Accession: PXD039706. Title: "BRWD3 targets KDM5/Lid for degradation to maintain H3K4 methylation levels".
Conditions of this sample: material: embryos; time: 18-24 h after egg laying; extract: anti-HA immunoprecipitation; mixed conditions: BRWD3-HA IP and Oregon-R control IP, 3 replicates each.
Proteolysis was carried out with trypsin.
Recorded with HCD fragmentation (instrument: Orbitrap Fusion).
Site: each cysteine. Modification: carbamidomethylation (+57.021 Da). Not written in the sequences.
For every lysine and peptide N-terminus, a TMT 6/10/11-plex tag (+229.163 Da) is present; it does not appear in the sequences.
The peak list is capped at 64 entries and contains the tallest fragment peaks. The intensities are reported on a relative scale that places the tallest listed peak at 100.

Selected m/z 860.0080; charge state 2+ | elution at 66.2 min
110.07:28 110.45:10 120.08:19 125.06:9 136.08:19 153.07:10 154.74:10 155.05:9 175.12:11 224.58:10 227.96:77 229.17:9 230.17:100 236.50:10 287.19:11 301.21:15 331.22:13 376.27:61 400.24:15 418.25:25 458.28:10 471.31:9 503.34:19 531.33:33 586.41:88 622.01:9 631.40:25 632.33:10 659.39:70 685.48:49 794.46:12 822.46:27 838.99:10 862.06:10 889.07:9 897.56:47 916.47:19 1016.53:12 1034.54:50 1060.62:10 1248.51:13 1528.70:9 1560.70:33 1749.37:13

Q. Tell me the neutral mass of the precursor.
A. First m/z − 1.00728, then × 2: 1718.001 Da.

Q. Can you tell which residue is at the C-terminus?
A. Lysine, K.

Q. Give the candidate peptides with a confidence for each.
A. TSLQYPDVPLK (prob. 0.99)

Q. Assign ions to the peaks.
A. 230.17 cleaved tag, 586.41 y3, 659.39 b4, 376.27 y1, 1034.54 b7, 685.48 y4, 897.56 y6, 531.33 b3, 822.46 b5, 418.25 b2, 631.40 a4, 136.08 immonium Y, 503.34 a3, 400.24 b2-18, 331.22 b1, 1016.53 b7-18, 794.46 a5, 1060.62 y7

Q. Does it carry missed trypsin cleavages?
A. None.

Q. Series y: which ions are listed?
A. y1, y3, y4, y6 and y7.